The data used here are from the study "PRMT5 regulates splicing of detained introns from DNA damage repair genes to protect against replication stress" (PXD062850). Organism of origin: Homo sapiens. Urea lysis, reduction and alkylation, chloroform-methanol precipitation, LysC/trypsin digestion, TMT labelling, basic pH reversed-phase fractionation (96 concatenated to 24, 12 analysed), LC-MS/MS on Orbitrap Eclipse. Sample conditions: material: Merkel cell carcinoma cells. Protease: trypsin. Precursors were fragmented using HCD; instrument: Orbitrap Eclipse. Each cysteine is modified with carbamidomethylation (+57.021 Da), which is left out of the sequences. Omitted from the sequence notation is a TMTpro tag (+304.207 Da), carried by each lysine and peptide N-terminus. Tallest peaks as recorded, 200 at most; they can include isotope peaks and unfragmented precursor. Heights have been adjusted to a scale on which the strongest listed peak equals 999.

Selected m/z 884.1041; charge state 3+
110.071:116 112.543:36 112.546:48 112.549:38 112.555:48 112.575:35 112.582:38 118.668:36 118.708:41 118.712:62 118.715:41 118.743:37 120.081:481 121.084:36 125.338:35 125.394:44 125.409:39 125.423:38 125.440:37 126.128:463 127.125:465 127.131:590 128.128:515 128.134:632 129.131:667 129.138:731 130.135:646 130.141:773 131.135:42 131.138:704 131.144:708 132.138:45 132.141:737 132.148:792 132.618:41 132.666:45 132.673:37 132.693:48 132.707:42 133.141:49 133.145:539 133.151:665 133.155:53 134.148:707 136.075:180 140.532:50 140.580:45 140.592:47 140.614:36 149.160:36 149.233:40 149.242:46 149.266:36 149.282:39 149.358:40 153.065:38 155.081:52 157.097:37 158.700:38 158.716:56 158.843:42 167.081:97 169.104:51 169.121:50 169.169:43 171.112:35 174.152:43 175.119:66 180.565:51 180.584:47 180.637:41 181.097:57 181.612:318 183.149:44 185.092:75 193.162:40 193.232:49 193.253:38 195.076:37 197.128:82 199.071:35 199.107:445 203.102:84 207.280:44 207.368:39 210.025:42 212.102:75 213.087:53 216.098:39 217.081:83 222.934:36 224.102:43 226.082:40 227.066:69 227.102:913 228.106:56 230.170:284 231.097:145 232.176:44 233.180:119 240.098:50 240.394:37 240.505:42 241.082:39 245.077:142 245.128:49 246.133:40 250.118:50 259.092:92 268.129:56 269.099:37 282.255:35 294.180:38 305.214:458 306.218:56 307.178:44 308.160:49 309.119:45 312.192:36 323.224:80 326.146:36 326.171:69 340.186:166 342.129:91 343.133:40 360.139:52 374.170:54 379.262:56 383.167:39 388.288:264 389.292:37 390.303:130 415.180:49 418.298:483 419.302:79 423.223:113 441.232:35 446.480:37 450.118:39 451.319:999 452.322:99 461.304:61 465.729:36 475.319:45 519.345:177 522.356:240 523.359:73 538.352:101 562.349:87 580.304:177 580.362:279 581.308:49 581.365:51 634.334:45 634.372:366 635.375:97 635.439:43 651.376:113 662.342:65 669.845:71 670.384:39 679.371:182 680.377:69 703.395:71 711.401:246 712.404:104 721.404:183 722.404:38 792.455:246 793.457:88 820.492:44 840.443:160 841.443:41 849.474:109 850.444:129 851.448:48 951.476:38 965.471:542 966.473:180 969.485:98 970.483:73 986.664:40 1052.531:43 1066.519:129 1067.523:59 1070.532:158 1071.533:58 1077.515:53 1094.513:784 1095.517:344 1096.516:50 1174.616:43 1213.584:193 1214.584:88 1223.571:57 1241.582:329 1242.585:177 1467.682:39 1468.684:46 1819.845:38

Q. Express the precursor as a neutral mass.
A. First m/z − 1.00728, then × 3: 2649.290 Da.

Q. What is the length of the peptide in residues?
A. Residues: 17.

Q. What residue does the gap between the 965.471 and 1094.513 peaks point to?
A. Spacing 129.042 -> glutamate (E), residue mass 129.043.

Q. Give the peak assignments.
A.
m/z 451.319: y1 +K
m/z 580.362: y2 +E
m/z 711.401: y3 +M
m/z 840.443: y4 +E
m/z 969.485: y5 +E
m/z 1070.532: y6 +T
m/z 418.298: b1 +L
m/z 519.345: b2 +T
m/z 634.372: b3 +D
m/z 721.404: b4 +S
m/z 850.444: b5 +E
m/z 965.471: b6 +D
m/z 1094.513: b7 +E
m/z 1241.582: b8 +F
m/z 1467.682: b10 +PE
m/z 562.349: y2-H2O
m/z 951.476: y5-H2O
m/z 1052.531: y6-H2O
m/z 703.395: b4-H2O
m/z 1223.571: b8-H2O
m/z 390.303: a1
m/z 1066.519: a7
m/z 1213.584: a8
m/z 199.071: internal-TD-H2O
m/z 199.107: internal-PE-CO
m/z 203.102: internal-TE-CO
m/z 213.087: internal-TE-H2O
m/z 217.081: internal-TD
m/z 227.066: internal-ED-H2O
m/z 227.102: internal-PE
m/z 231.097: internal-TE
m/z 241.082: internal-EE-H2O
m/z 245.077: internal-ED
m/z 245.128: internal-FP
m/z 259.092: internal-EE
m/z 340.186: internal-PEI
m/z 342.129: internal-TEE-H2O
m/z 360.139: internal-TEE
m/z 374.170: internal-EFP
m/z 441.232: internal-PEIT
m/z 120.081: imm(F)
m/z 305.214: tag ion
m/z 126.128: tag reporter
m/z 127.125: tag reporter
m/z 127.131: tag reporter
m/z 128.128: tag reporter
m/z 128.134: tag reporter
m/z 129.131: tag reporter
m/z 129.138: tag reporter
m/z 130.135: tag reporter
m/z 130.141: tag reporter
m/z 131.135: tag reporter
m/z 131.138: tag reporter
m/z 131.144: tag reporter
m/z 132.138: tag reporter
m/z 132.141: tag reporter
m/z 132.148: tag reporter
m/z 133.141: tag reporter
m/z 133.145: tag reporter
m/z 133.151: tag reporter
m/z 133.155: tag reporter
m/z 134.148: tag reporter
m/z 121.084: imm(F) isotope
m/z 228.106: internal-PE isotope
m/z 306.218: tag ion isotope
m/z 343.133: internal-TEE-H2O isotope
m/z 419.302: b1 isotope
m/z 452.322: y1 isotope
m/z 581.365: y2 isotope
m/z 635.375: b3 isotope
m/z 712.404: y3 isotope
m/z 722.404: b4 isotope
m/z 841.443: y4 isotope
m/z 851.448: b5 isotope
m/z 966.473: b6 isotope
m/z 970.483: y5 isotope
m/z 1067.523: a7 isotope
m/z 1071.533: y6 isotope
m/z 1095.517: b7 isotope
m/z 1096.516: b7 2nd isotope
m/z 1214.584: a8 isotope
m/z 1242.585: b8 isotope
m/z 1468.684: b10 isotope

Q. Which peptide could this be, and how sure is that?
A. LTDSEDEFPEITEEMEK (confident)

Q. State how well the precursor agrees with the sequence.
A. The expected m/z is 884.1028, making the error +1.5 ppm.

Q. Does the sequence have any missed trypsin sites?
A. None present.

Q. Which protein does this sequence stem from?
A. Sentrin-specific protease 1 (SENP1, Q9P0U3), residues 413 to 429.

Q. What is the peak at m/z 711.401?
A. The ion at m/z 711.401 is y3, corresponding to the last 3 residues (MEK), charge 1+.